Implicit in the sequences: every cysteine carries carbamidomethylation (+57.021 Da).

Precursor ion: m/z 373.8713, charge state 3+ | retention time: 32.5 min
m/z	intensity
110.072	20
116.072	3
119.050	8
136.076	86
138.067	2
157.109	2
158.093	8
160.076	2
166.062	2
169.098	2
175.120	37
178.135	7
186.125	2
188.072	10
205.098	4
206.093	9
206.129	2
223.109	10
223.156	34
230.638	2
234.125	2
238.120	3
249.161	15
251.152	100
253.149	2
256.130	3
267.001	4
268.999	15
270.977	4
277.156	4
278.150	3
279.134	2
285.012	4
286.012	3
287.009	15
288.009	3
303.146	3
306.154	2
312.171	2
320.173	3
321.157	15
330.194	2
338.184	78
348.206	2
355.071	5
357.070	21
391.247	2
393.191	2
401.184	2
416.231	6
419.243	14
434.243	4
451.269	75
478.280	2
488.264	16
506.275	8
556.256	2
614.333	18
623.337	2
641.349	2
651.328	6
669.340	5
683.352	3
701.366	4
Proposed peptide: HLPASYLYR - 0.99
Modified residues: none | Monoisotopic mass: 1118.5873 Da | Cleavages seen: 7 of 8 | Source protein: Raftlin-2 (RFTN2, Q52LD8) | Precursor neutral mass: 1118.592 Da | Stretches of unproven order: H1-L2
Assignments:
110.072	20	imm(H)
116.072	3	unknown
119.050	8	unknown
136.076	86	imm(Y)
138.067	2	unknown
157.109	2	y1-H2O
158.093	8	y1-NH3
160.076	2	unknown
166.062	2	unknown
169.098	2	int(PA)
175.120	37	y1
178.135	7	unknown
186.125	2	unknown
188.072	10	unknown
205.098	4	unknown
206.093	9	unknown
206.129	2	unknown
223.109	10	unknown
223.156	34	a2
230.638	2	unknown
234.125	2	unknown
238.120	3	int(PAS-H2O)
249.161	15	int(YL-CO)
251.152	100	b2
253.149	2	unknown
256.130	3	int(PAS)
267.001	4	unknown
268.999	15	unknown
270.977	4	unknown
277.156	4	int(YL)
278.150	3	unknown
279.134	2	unknown
285.012	4	unknown
286.012	3	unknown
287.009	15	unknown
288.009	3	unknown
303.146	3	unknown
306.154	2	unknown
312.171	2	unknown
320.173	3	y2-H2O
321.157	15	y2-NH3
330.194	2	b3-H2O
338.184	78	y2
348.206	2	b3
355.071	5	unknown
357.070	21	unknown
391.247	2	a4
393.191	2	unknown
401.184	2	unknown
416.231	6	unknown
419.243	14	b4
434.243	4	y3-NH3
451.269	75	y3
478.280	2	a5
488.264	16	b5-H2O
506.275	8	b5
556.256	2	unknown
614.333	18	y4
623.337	2	unknown
641.349	2	a6
651.328	6	b6-H2O
669.340	5	b6
683.352	3	y5-H2O
701.366	4	y5

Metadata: Species sampled: Homo sapiens. Proteins were subjected to digestion with trypsin. How were the ions fragmented? By HCD.